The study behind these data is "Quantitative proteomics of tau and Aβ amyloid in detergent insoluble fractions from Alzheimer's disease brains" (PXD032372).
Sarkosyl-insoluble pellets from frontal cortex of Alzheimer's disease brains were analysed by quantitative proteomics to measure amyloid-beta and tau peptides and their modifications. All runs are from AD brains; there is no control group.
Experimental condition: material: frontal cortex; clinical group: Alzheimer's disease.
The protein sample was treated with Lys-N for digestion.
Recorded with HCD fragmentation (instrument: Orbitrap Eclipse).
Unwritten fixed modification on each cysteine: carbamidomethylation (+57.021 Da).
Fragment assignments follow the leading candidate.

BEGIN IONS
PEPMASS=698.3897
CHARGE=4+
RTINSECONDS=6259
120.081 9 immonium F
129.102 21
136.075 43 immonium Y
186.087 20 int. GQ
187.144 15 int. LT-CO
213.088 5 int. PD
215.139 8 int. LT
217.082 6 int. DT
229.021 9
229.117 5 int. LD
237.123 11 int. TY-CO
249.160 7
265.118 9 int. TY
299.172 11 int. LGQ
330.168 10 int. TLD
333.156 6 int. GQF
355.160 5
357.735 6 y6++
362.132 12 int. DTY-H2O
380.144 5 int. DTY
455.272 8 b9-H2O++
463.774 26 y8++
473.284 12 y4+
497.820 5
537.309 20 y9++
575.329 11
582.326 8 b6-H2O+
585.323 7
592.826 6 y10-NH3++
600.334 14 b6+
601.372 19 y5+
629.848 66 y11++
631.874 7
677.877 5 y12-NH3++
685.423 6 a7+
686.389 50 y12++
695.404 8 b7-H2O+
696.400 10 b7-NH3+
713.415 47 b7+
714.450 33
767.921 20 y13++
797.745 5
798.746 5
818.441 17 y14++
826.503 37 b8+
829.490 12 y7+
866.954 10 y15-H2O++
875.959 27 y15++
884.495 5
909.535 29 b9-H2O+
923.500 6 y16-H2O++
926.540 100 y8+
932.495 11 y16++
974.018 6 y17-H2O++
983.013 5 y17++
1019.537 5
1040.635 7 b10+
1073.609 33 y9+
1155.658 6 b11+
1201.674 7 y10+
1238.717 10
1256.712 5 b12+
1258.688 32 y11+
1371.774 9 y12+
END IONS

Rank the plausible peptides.
KLVDGSLLTLDTYLGQFPDIKNRIA, 99%